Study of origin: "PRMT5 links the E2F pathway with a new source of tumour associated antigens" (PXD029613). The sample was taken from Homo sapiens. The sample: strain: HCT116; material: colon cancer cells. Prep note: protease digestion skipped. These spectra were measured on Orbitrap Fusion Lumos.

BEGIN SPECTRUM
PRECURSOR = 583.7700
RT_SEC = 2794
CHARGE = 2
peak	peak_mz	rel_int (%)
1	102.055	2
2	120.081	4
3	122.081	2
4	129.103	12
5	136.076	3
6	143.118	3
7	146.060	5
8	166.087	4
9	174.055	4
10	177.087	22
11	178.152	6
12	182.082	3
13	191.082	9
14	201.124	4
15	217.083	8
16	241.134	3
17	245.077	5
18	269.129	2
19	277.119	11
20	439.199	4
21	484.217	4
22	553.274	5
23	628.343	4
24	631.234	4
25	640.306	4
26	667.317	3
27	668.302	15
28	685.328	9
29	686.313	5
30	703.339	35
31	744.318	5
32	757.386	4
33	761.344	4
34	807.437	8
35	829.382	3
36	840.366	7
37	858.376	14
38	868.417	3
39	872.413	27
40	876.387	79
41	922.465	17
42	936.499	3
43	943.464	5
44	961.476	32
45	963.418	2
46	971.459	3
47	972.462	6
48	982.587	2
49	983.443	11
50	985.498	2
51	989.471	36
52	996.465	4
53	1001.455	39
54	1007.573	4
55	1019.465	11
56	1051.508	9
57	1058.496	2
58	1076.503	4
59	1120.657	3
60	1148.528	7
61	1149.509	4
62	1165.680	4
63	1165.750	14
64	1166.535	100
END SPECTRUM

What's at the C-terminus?
That is phenylalanine (F).

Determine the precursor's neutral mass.
1165.525 Da. Working: subtract the proton mass 1.00728 from the m/z, then multiply by 2.

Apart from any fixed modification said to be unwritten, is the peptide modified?
No, nothing to report.

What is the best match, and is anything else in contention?
DEDDRLKEF (99%)

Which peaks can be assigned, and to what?
1166.535,precursor
1001.455,b8
872.413,b7
922.465,y7
983.443,b8-H2O
277.119,y2-H2O
1051.508,y8
807.437,y6
217.083,a2
744.318,b6
245.077,b2
120.081,immonium F
166.087,y1
631.234,b5
102.055,immonium E

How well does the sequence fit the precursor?
By calculation the m/z is 583.7698, which means an error of +0.3 ppm.

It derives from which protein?
Serine/threonine-protein phosphatase 6 regulatory subunit 1 (PPP6R1, Q9UPN7), residues 533 to 541.